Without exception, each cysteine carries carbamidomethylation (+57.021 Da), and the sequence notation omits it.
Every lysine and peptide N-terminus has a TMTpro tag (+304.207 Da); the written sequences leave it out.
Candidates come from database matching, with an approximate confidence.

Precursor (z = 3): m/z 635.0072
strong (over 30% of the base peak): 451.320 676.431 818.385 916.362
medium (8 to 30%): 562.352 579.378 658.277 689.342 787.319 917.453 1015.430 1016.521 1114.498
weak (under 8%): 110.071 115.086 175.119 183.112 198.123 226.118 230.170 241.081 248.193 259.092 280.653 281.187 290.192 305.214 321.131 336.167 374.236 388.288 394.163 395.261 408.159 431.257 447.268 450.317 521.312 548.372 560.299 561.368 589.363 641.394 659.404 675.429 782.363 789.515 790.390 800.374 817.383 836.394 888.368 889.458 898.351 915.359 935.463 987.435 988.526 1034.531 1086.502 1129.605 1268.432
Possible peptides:
1. S[+79.9663]GEEEVVIPQK, 99%
Modifications: phosphorylation on S1
Molecular formula: C68[13C]14H138N15[15N]4O29P
Precursor mass error: +0.1 ppm
Explained intensity: 86%
Backbone bonds with an ion: 8 of 10
Source protein: Nucleolin (Ncl, P09405)
Protein positions: 41-51
Species: Mus musculus
Precursor neutral mass: 1902.000 Da
Specificity: one end was not made by the enzyme
Assigned peaks: 451.32 y1; 579.38 y2; 290.19 y2++; 676.43 y3; 789.52 y4; 395.26 y4++; 658.28 b3; 787.32 b4; 916.36 b5; 1015.43 b6; 1114.50 b7; 561.37 y2-H2O; 562.35 y2-NH3; 659.40 y3-NH3; 431.26 b2-H3PO4; 560.30 b3-H3PO4; 689.34 b4-H3PO4; 818.39 b5-H3PO4; 898.35 b5-H2O; 917.45 b6-H3PO4; 1016.52 b7-H3PO4; 1129.61 b8-H3PO4; 888.37 a5; 987.44 a6; 1086.50 a7; 198.12 internal PQ-CO; 226.12 internal PQ; 241.08 internal EE-H2O; 259.09 internal EE; 305.21 cleaved tag

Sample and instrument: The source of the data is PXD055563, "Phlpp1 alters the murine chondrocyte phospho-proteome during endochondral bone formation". Sample origin: Mus musculus. Conditions of this sample: material: chondrocytes; extract: phosphopeptide enriched (Fe-NTA); fraction: 11. The protease here was trypsin. Data were collected on Orbitrap Fusion Lumos.